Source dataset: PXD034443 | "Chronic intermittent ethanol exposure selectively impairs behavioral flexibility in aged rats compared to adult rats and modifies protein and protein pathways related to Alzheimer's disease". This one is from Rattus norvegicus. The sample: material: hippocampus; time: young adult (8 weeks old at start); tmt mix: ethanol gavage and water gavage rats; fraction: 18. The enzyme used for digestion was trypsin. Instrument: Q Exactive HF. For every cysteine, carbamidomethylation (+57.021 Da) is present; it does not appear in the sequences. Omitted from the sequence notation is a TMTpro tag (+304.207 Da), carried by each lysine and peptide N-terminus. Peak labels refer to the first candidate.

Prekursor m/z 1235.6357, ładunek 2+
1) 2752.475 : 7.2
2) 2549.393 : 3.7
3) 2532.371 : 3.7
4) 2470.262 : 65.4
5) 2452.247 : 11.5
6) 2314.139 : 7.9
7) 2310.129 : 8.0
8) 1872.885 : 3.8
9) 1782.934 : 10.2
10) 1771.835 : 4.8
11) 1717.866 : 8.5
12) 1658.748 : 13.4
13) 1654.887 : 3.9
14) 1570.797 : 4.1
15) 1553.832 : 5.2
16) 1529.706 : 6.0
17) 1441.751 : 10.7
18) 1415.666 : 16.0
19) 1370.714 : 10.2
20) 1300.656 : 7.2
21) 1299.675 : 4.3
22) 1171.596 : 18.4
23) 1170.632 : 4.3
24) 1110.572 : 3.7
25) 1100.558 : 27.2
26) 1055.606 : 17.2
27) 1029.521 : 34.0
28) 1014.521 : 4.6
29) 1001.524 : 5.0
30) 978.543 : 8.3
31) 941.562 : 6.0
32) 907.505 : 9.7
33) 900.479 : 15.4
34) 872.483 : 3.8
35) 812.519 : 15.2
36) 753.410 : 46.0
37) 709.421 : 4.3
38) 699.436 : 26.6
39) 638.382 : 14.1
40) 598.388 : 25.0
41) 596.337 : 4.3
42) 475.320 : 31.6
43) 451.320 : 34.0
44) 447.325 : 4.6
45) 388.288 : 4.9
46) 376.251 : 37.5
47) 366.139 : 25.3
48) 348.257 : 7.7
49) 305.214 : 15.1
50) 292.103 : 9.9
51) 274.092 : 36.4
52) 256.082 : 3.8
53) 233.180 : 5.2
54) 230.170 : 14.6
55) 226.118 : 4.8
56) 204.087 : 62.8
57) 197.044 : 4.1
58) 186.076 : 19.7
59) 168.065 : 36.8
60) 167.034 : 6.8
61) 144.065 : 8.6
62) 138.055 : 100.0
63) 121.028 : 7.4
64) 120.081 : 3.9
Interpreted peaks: 451.320: y1, 598.388: y2, 699.436: y3, 812.519: y4, 941.562: y5, 1055.606: y6, 1170.632: y7, 1299.675: y8, 1370.714: y9, 1441.751: y10, 1570.797: y11, 1717.866: y12, 376.251: b1, 475.320: b2, 638.382: b3, 753.410: b4, 900.479: b5, 1029.521: b6, 1100.558: b7, 1171.596: b8, 1415.666: b10, 1529.706: b11, 1658.748: b12, 1771.835: b13, 1872.885: b14, 348.257: a1, 447.325: a2, 872.483: a5, 1001.524: a6, 2470.262: precursor, 120.081: immonium F, 305.214: cleaved tag
Peptide: AVYDFEAAEDNELTFK
Probability: 0.99
Calculated mass: 2469.2561 Da
Precursor error: +0.3 ppm
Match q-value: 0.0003
Source protein: RCG55706 (Stam, A0A0G2K9W6)
Observed mass: 2469.257 Da